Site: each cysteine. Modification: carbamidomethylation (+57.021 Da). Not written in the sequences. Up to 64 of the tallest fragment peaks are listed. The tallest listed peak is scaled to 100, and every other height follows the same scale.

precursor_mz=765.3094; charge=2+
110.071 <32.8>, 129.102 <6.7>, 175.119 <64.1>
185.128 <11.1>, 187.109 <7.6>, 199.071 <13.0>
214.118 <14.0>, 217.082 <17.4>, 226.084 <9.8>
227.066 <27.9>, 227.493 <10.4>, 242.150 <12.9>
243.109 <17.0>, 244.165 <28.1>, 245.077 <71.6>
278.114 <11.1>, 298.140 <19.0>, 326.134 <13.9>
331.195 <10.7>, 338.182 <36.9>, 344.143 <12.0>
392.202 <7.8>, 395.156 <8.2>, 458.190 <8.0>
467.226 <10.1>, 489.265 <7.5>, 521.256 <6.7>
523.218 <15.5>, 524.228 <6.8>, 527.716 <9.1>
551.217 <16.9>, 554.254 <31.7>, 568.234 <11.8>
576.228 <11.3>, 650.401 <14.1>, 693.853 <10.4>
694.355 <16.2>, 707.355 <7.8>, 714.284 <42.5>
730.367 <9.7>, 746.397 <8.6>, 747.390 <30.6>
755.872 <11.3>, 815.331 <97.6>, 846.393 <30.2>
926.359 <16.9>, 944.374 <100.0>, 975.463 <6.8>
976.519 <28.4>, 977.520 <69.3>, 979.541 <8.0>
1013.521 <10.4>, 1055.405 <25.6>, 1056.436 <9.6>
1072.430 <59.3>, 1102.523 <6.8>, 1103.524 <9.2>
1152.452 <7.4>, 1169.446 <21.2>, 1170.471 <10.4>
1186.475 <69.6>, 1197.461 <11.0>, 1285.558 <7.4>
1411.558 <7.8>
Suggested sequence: EDVNQETCSEYR
How sure: 99%
Modifications: only the fixed ones | Formula: C60H92N18O27S | Cleavages seen: 10 of 11 | Protein match: SPINK5 protein (SPINK5, A6QQG1) | Taxon: Bos taurus | Residues the ladder does not order: E1-D2
Peaks accounted for: 175.12 y1, 214.12 internal VN, 217.08 a2, 227.07 b2-H2O, 243.11 internal NQ, 245.08 b2, 326.13 b3-H2O, 338.18 y2, 344.14 b3, 458.19 b4, 467.23 y3, 527.72 y8-H2O++, 554.25 y4, 568.23 b5-H2O, 714.28 y5, 815.33 y6, 926.36 y7-H2O, 944.37 y7, 1055.41 y8-NH3, 1072.43 y8, 1169.45 y9-NH3, 1186.48 y9, 1285.56 y10

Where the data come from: Biological source: Bos taurus. Sample details: strain: Holstein; material: rumen epithelium. Protease for the digest: trypsin. The instrument in this experiment was Q Exactive HF; ions were fragmented by HCD.